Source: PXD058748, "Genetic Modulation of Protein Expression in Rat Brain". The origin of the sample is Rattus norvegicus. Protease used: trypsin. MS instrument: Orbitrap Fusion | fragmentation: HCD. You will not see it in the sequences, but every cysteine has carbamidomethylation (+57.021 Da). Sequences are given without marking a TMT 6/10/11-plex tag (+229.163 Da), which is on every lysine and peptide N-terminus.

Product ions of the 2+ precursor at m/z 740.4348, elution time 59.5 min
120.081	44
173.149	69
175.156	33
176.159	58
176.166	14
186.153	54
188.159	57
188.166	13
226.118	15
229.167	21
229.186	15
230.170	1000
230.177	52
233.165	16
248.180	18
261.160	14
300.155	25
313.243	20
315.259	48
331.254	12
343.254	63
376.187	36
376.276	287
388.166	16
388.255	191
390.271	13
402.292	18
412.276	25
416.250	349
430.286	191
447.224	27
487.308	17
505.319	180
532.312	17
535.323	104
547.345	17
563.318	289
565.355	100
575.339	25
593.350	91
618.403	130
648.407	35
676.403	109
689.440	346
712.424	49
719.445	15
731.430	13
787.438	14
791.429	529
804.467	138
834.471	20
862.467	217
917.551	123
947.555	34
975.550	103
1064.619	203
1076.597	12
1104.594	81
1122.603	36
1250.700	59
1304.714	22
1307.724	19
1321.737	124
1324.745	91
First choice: WFLDALEK (99%)
Elemental formula: C66[13C]8H112N12[15N]2O17
Monoisotopic mass: 1478.8539 Da
Mass error: +0.8 ppm
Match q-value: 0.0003
Protein: CDC16 cell division cycle 16 homolog (S. cerevisiae) (Cdc16, Q4V884)
Position in protein: 424-431
Observed mass: 1478.855 Da
Residues the ladder does not order: none
Assignments: 120.081: immonium F, 230.170: cleaved tag, 233.165: int FL-CO, 261.160: int FL, 300.155: int LDA, 376.187: int FLD, 376.276: y1, 388.255: a1, 416.250: b1, 447.224: int FLDA, 487.308: y2-H2O, 505.319: y2, 535.323: a2, 563.318: b2, 618.403: y3, 648.407: a3, 676.403: b3, 689.440: y4, 731.430: precursor-H2O²⁺, 787.438: y5-NH3, 791.429: b4, 804.467: y5, 834.471: a5, 862.467: b5, 917.551: y6, 947.555: a6, 975.550: b6, 1064.619: y7, 1076.597: a7, 1104.594: b7